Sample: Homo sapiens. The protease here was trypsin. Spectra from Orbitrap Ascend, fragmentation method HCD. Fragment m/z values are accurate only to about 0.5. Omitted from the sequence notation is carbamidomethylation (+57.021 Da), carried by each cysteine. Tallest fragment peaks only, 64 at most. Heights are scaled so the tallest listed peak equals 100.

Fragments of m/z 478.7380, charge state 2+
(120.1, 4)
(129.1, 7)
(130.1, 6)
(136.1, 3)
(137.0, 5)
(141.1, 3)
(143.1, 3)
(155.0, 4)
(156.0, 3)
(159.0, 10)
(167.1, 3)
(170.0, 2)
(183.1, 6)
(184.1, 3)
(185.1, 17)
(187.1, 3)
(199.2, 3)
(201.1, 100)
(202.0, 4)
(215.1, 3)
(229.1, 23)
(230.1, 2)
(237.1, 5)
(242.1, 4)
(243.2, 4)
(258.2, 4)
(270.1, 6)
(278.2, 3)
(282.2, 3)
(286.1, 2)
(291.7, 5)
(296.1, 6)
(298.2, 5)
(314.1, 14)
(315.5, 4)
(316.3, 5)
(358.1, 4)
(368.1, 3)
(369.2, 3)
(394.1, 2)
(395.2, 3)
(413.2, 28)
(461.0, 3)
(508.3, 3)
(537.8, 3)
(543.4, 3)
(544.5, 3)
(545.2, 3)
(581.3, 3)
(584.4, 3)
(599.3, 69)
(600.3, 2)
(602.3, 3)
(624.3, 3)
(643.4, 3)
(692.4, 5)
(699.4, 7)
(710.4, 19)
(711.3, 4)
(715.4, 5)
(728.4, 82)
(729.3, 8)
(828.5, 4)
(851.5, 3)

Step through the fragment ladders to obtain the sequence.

Taking the precursor at m/z 478.7380 with its charge of 2+, we get a neutral mass of 955.461 Da.

Series: y; read from: C-terminus; start: water plus a proton (19.018):
y(n) 185.1: +166.1 = an unread stretch
y(n) 314.1: +129.0 = E
y(n) 413.2: +99.1 = V
y(n) 599.3: +186.1 = W
y(n) 728.4: +129.1 = E
Delta (MH+ - last y): 228.1 = possibly D + L/I, or E + V, or M + P, or N + N

b ions in order from the N-terminus, measured from a proton (1.007):
b2 229.1: +228.1 = possibly D + L/I, or E + V, or M + P, or N + N
b3 358.1: +129.0 = E
b5 643.4: +285.3 = possibly E + R, or V + W
Delta mass, final b ion to full peptide (MH+ minus water): 295.1 = an unread stretch

Together the steps give {228.1}EWVE{166.1}, with each open stretch written as its mass.

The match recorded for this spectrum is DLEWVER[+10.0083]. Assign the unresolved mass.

DL weighs 228.111, for the gap of 228.1.
R[+10.0083] weighs 166.109, for the gap of 166.1.
Whole peptide: calculated 955.464 Da, measured 955.461.

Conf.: almost certain
Annotated peaks: 185.1 [y1] | 314.1 [y2] | 413.2 [y3] | 599.3 [y4] | 728.4 [y5] | 229.1 [b2] | 358.1 [b3] | 643.4 [b5] | 167.1 [y1-H2O] | 581.3 [y4-H2O] | 710.4 [y5-H2O] | 201.1 [a2] | 159.0 [Imm-W] | 600.3 [y4 13C] | 729.3 [y5 13C]